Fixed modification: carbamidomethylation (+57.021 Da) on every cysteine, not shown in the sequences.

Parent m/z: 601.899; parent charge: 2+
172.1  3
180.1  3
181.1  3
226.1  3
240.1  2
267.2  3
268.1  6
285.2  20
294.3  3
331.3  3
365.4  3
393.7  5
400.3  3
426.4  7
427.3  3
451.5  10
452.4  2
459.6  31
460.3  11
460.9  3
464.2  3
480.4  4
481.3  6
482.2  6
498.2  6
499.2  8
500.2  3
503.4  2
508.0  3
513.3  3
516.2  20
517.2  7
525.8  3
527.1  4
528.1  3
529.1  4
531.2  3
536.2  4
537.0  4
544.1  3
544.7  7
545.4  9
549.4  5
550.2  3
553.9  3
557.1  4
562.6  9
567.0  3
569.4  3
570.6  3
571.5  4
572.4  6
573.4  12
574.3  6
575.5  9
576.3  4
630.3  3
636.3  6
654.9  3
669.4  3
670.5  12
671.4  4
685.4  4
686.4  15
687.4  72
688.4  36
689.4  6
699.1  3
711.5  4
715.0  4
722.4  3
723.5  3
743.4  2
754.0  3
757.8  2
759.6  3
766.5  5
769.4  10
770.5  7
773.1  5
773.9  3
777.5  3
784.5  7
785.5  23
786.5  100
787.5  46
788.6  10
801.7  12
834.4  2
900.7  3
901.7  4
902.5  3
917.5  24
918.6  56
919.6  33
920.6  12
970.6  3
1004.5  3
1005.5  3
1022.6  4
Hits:
* NGIK(+4.03)VNFK(+4.03)IR(+6.02) (very high, 99%)
Modifications: a SILAC label on K4, a SILAC label on K8 and a heavy SILAC label on R10
Formula: C48[13C]6H85[2H]8N17O13
Theoretical neutral mass: 1201.7842 Da
Share of listed intensity explained: 59%
Bond coverage: 9 of 9
Protein match: Green fluorescent protein (GFP, P42212)
Residues whose order the peaks leave open: none
Fragment assignments: y1 at 181.1; y2 at 294.3; y3 at 426.4; y4 at 573.4; y5 at 687.4; y6 at 786.5; y7 at 918.6; y7++ at 459.6; y9++ at 545.4; b2 at 172.1; b3 at 285.2; b5 at 516.2; b6 at 630.3; b7 at 777.5; b9 at 1022.6; y5-NH3 at 670.5; y6-NH3 at 769.4; b3-H2O at 267.2; b3-NH3 at 268.1; b4-NH3 at 400.3; b5-NH3 at 499.2; b5-NH3 iso1 at 500.2; b5 iso1 at 517.2; y4 iso1 at 574.3; y5-NH3 iso1 at 671.4; y5 iso1 at 688.4; y6 iso1 at 787.5; y7 iso1 at 919.6

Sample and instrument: In terms of species, the sample is from Homo sapiens. Sample details: strain: RPE-1; material: cell lysate; extract: GFP nanotrap immunoprecipitation; silac channels: GFP (light), GFP-SNX3 (medium), GFP-SNX12 (heavy). The protease here was trypsin. Spectra were acquired by CID fragmentation; the instrument was LTQ Orbitrap Velos. Fragment m/z values are accurate only to about 0.5.